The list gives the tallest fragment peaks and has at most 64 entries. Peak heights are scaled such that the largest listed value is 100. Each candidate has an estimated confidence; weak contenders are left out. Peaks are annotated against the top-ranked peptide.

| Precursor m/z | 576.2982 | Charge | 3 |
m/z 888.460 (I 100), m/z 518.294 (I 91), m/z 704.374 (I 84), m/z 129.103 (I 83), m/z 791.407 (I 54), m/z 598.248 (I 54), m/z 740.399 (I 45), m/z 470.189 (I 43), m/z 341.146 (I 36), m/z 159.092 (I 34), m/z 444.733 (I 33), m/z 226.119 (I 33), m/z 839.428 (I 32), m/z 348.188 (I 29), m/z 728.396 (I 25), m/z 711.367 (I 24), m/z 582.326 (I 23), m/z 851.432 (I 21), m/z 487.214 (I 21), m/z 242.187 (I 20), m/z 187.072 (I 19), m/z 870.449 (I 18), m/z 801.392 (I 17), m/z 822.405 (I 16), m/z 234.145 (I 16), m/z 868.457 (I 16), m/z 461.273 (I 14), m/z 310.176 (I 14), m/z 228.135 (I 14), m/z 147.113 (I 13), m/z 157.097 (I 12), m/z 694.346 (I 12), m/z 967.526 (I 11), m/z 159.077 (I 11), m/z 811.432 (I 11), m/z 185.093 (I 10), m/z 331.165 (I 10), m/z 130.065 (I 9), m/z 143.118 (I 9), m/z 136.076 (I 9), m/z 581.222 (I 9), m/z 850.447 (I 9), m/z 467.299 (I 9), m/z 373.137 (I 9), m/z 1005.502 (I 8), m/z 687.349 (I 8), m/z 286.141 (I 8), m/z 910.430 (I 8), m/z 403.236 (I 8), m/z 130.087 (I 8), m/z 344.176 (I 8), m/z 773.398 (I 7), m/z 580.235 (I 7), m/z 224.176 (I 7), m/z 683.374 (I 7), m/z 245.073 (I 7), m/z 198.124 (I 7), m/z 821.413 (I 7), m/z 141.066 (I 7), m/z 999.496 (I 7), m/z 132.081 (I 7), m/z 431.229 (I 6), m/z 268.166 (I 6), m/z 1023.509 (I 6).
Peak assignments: 129.103 = y1-H2O, 130.087 = y1-NH3, 147.113 = y1, 157.097 = int PS-CO, 159.092 = Imm-W, 185.093 = int PS, 198.124 = int PQ-CO, 224.176 = b2-H2O, 226.119 = int PQ, 228.135 = int LN, 234.145 = y2, 242.187 = b2, 331.165 = y3-NH3, 341.146 = int PQD, 344.176 = y6-NH3^2, 348.188 = y3, 373.137 = int QDE, 444.733 = y8^2, 461.273 = y4, 467.299 = b4, 470.189 = int PQDE, 518.294 = y5, 582.326 = b5, 598.248 = int PQDEQ, 683.374 = a6, 687.349 = y6-NH3, 694.346 = b6-NH3, 704.374 = y6, 711.367 = b6, 773.398 = y7-H2O, 791.407 = y7, 811.432 = a7, 821.413 = b7-H2O, 822.405 = b7-NH3, 839.428 = b7, 870.449 = y8-H2O, 888.460 = y8, 999.496 = y9-NH3, 1005.502 = b9-H2O, 1023.509 = b9
Peptide call: KLPQDEQPSWGLNSK [0.99]
Formula: C76H119N21O25; Calculated monoisotopic mass: 1725.8686 Da; Error: +2.4 ppm; Backbone bonds with an ion: 12 of 14; Protein match: Peptidase family M49 (PBR_0117, D8DXT4); Organism: Segatella baroniae; Order not shown by the fragments: K1-L2, P3-Q4

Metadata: The origin of the sample is Segatella baroniae B14. Sample conditions: strain: B14; material: cells; medium: M2-B. Digestion was done with trypsin. Instrument: Q Exactive HF; fragmentation: HCD.